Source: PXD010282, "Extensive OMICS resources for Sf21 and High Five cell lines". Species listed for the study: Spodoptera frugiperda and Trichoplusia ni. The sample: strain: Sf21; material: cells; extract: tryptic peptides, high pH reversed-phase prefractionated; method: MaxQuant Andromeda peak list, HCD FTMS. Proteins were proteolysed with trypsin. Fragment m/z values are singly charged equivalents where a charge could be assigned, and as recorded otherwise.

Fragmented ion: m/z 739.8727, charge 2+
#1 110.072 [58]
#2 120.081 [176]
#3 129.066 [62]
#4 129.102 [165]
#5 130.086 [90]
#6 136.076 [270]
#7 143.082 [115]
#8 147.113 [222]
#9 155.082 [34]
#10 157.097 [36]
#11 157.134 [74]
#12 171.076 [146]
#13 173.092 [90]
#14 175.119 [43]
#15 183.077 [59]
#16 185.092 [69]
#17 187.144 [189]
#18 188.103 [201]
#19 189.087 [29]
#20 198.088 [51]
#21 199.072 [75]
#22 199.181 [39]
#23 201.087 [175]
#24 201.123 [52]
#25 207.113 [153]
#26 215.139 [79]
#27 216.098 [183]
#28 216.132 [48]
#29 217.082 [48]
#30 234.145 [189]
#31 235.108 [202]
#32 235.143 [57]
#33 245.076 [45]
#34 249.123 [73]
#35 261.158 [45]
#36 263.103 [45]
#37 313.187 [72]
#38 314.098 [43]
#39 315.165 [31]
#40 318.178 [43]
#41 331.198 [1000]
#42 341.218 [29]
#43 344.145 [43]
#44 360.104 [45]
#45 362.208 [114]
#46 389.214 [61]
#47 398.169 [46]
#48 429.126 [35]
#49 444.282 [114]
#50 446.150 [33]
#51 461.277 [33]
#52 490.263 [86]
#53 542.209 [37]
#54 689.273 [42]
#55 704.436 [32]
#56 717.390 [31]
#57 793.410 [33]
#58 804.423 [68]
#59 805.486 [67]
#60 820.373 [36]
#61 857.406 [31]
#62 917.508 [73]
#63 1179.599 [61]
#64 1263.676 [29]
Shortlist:
- NTDDEVTFLIPSK, probability 99%
Modifications: none
Formula: C65H103N15O24
Precursor error: +0.5 ppm
Explained intensity: 57%
Residues whose order the peaks leave open: N1-T2, E5-V6, F8-L9
Peaks accounted for: 147.113 (y1), 234.145 (y2), 331.198 (y3), 444.282 (y4), 704.436 (y6), 805.486 (y7), 216.098 (b2), 446.150 (b4), 129.102 (y1-H2O), 130.086 (y1-NH3), 216.132 (y2-H2O), 313.187 (y3-H2O), 198.088 (b2-H2O), 199.072 (b2-NH3), 314.098 (b3-NH3), 429.126 (b4-NH3), 188.103 (a2), 157.097 (internal PS-CO), 185.092 (internal PS), 189.087 (internal TD-CO), 201.123 (internal VT), 217.082 (internal TD), 245.076 (internal DE), 249.123 (internal TF), 261.158 (internal FL), 344.145 (internal DEV), 360.104 (internal DDE), 362.208 (internal TFL), 461.277 (internal VTFL), 120.081 (imm. F)